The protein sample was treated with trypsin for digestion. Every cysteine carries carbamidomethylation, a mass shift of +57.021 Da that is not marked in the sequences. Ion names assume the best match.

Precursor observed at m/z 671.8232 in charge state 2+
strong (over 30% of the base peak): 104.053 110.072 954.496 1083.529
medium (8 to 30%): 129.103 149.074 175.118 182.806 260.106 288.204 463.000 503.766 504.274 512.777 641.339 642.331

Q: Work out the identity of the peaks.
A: 104.053 immonium M; 110.072 immonium H; 175.118 y1; 260.106 b2; 288.204 y2; 504.274 y4; 641.339 y5; 954.496 y8; 1083.529 y9

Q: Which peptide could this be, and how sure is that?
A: MQEAEIHSEIR (near certain)

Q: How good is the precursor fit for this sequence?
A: Theoretical m/z = 671.8246, thus error = -2.1 ppm.

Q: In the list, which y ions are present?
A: y1, y2, y4, y5, y8 and y9.

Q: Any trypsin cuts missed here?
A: Missed sites: 0.